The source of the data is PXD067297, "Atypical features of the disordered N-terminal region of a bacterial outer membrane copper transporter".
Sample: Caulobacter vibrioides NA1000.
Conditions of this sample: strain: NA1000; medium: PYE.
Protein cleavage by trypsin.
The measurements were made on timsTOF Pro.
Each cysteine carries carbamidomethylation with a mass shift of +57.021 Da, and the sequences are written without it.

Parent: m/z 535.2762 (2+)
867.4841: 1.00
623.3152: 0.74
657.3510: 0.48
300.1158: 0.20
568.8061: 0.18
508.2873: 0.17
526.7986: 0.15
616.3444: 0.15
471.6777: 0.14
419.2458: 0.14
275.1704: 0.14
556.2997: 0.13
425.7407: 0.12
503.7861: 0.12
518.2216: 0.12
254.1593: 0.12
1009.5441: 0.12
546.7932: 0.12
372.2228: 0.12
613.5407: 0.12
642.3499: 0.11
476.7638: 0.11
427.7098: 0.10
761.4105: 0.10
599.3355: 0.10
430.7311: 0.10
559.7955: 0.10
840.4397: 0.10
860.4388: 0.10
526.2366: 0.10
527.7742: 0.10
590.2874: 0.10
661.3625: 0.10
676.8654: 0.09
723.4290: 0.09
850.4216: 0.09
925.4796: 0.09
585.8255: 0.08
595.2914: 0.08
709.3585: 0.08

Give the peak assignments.
b(3) 300.12 | y(3) 419.25 | y(7)-NH3++ 425.74 | y(4) 556.30 | y(5) 657.35 | y(7) 867.48

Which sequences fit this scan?
SDPITHMLR (99%)

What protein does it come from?
Chemotaxis protein CheA (cheAI, A0A0H3C5E9), residues 469 to 477.

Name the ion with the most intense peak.
The m/z 867.4841 peak is y(7), meaning the last 7 residues (PITHMLR), charge 1+.

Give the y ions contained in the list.
y3, y4, y5 and y7.